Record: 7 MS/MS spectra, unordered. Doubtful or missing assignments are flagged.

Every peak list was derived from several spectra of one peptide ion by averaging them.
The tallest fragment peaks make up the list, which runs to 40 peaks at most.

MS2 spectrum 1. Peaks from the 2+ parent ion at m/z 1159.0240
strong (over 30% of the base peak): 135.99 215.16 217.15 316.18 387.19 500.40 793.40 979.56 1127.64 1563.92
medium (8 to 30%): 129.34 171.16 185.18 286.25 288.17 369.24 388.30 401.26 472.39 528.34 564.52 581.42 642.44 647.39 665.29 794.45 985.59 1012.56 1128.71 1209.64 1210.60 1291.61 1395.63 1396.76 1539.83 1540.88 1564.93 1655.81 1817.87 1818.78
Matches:
1. TDVAIYDGSWTEWGAHPDTPV 0.99
Share of listed intensity explained: 64%
Marked peaks:
316.18	b(3) or y(3)
387.19	b(4)
215.16	y(2)
217.15	b(2)
979.56	y(9)
793.40	y(8)
500.40	b(5)
135.99	immonium Y
1209.64	y(11) or b(11)
528.34	y(5)
1539.83	y(14)
1818.78	y(16) isotope
288.17	a(3)
1817.87	y(16)
388.30	b(4) isotope
369.24	b(4)-H2O
472.39	a(5)
1540.88	y(14) isotope
665.29	y(6)
1395.63	y(12)
794.45	y(8) isotope
647.39	y(6)-H2O

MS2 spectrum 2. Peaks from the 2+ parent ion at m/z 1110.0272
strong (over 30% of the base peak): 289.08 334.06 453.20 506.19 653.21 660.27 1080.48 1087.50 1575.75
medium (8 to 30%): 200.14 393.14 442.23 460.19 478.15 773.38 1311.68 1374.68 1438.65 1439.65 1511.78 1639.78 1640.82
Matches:
1. VAYFVNSGTEANELAM[+15.9949]LM[+15.9949]AR 0.90
Share of listed intensity explained: 56%
Marked peaks:
334.06	b(3)
453.20	a(4)
506.19	y(4)
1080.48	y(9)
653.21	y(5)
1639.78	y(15)
1438.65	y(13)
393.14	y(3)
1640.82	y(15) isotope
1439.65	y(13) isotope

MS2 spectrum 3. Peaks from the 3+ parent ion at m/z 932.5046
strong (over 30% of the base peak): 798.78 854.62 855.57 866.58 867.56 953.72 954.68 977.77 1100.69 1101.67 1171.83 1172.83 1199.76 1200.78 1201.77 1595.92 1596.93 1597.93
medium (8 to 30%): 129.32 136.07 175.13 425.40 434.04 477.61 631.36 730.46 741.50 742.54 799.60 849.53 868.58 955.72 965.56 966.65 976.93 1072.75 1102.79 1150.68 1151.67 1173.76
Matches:
1. RLLEATGIVFVPGSGFGQ[+0.9840]VPGTWHIR 0.90
Share of listed intensity explained: 55%
Marked peaks:
866.58	y(7)
1596.93	y(15)
953.72	b(9)
1199.76	b(11)
798.78	y(15) 2+
854.62	b(8)
954.68	b(9) isotope
1100.69	b(10)
1171.83	a(11)
1597.93	y(15) isotope
741.50	b(7)
1151.67	y(10)
1072.75	a(10)
965.56	y(8) or b(19) 2+
477.61	b(9) 2+
175.13	y(1)
434.04	y(7) 2+
129.32	a(1)
742.54	b(7) isotope
425.40	y(3)
849.53	y(7)-NH3

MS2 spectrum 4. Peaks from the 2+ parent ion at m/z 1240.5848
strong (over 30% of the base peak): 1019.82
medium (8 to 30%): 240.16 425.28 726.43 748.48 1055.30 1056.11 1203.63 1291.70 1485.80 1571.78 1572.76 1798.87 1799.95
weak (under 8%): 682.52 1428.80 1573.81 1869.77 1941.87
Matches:
1. SAAAAAPAAGGISGHSNYTVGDFMTR 0.90
Share of listed intensity explained: 79%
Marked peaks:
1019.82	y(20) 2+
1055.30	y(21) 2+
1571.78	y(14)
726.43	y(6)
1572.76	y(14) isotope
425.28	b(6)-H2O
1798.87	y(17)
1799.95	y(17) isotope
1203.63	y(10)
1869.77	y(18)
682.52	b(9)

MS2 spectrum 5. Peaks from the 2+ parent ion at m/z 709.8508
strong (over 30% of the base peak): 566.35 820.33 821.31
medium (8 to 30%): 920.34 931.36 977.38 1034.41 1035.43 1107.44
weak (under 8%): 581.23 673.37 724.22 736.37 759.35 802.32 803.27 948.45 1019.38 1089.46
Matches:
1. STVPGGPSVAC[+57.0215]STAK 0.90
Share of listed intensity explained: 53%
Marked peaks:
566.35	y(12) 2+ or y(5)
1034.41	y(11)
920.34	y(9)
977.38	y(10)
1035.43	y(11) isotope
736.37	y(7)

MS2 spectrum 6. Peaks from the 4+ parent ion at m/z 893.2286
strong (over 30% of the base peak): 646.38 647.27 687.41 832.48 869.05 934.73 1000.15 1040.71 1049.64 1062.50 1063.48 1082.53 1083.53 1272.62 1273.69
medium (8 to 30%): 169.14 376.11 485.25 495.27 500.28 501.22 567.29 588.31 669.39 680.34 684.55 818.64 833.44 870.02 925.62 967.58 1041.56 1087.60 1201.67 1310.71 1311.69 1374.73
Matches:
1. RQPLGPKPVFM[+15.9949]VEGTTIETVTPIPYDVVNDLK 0.90
Share of listed intensity explained: 50%
Marked peaks:
1062.50	y(9)
1040.71	b(19)-H2O 2+
1272.62	y(11)
869.05	b(16)-H2O 2+ or b(24) 3+
1063.48	y(9) isotope
1273.69	y(11) isotope
1049.64	b(19) 2+
934.73	b(17) 2+
687.41	y(6)
925.62	b(17)-H2O 2+
495.27	b(4)
588.31	y(5)
818.64	b(15)-H2O 2+
669.39	y(6)-H2O

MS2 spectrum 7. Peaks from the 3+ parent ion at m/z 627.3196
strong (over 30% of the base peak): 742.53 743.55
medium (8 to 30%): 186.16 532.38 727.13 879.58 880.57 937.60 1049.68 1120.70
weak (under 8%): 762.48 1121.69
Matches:
1. VNVN[+0.9840]GGAM[+15.9949]ALGHPLGATGAR 0.70
2. VN[+0.9840]VNGGAM[+15.9949]ALGHPLGATGAR 0.15
Same sequence; the site is what is uncertain.
Marked peaks under the best match:
742.53	y(8)
743.55	y(8) isotope
727.13	y(16) 2+
186.16	a(2)
532.38	y(6)
879.58	y(9)
1049.68	y(11)
1120.70	y(12)
1121.69	y(12) isotope

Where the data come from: Source organism: Zea mays. Note that fragmentation was by HCD. Fragment masses are of low resolution, good to about 0.5 m/z.